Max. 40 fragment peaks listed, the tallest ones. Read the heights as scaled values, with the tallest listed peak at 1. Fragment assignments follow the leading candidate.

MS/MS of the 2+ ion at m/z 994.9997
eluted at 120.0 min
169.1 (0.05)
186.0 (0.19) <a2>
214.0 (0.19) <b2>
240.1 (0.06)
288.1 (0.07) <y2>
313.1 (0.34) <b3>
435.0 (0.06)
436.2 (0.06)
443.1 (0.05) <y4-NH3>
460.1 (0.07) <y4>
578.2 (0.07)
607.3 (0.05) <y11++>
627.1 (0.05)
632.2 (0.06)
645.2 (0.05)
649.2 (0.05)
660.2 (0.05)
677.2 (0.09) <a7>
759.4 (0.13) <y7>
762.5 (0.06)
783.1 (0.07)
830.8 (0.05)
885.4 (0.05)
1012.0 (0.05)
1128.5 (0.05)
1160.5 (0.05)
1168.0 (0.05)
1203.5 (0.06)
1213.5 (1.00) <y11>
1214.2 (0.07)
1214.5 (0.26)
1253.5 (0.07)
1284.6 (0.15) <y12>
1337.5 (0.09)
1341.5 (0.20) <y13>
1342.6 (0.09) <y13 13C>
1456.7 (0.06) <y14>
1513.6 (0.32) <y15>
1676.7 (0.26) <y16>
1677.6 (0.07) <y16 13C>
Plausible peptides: {"NVVYGDGAPLEDDALATIR": "99%"}
Mods: none; Matched intensity: 68%; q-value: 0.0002

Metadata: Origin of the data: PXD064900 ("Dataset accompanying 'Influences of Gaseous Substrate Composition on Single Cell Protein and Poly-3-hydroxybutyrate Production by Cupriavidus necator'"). Taxonomy: Cupriavidus necator H16. Experimental condition: strain: H16 (ATCC 17699); material: cell pellet; medium: defined minimal medium DSM 55 modified. Digestion: trypsin. Instrument for these spectra: Orbitrap Fusion Lumos. Expect fragment mass errors of up to 0.5 m/z.